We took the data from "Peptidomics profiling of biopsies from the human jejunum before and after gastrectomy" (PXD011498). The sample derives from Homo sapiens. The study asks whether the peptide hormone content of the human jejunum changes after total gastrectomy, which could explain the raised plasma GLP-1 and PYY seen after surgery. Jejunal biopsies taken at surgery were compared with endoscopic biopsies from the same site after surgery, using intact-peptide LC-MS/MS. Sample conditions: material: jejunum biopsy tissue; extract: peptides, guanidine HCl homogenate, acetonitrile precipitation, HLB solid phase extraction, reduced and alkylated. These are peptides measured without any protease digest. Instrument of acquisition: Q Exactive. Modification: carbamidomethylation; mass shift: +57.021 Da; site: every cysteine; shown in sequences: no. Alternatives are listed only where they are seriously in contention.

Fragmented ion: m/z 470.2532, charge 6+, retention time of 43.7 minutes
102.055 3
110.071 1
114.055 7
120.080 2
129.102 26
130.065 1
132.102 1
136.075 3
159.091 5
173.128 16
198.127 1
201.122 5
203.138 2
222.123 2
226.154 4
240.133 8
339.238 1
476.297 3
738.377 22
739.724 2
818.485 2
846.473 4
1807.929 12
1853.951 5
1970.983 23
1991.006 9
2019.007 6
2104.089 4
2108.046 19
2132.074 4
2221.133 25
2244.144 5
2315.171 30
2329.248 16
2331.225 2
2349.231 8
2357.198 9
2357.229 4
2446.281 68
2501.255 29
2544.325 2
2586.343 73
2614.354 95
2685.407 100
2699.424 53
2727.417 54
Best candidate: [Acetyl]-AEKPKLHYFNARGRMESTRWLLA
Chance of being right: 0.99
Modifications: acetylation on the N-terminus
Molecular formula: C127H198N38O33S
Calculated monoisotopic mass: 2815.4704 Da
Precursor error: +1.8 ppm
Intensity explained: 81%
Backbone bonds with an ion: 12 of 22
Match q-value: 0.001
Organism: Homo sapiens
Observed mass: 2815.476 Da
Residues whose order the peaks leave open: E2-K3, F9-E16, S17-R19
Peak annotations:
Imm-E 102.055
Imm-H 110.071
b1 114.055
Imm-F 120.080
Imm-Y 136.075
Imm-W 159.091
y2 203.138
internal-KP 226.154
internal-PKL 339.238
internal-PKLH 476.297
a7 818.485
b7 846.473
y15 1807.929
b16 1970.983
y17 2108.046
y18 2221.133
b19 2315.171
y19-H2O 2331.225
y19 2349.231
y20 2446.281
b20 2501.255
a21 2586.343
b21 2614.354
y22-H2O 2685.407
a22 2699.424
b22 2727.417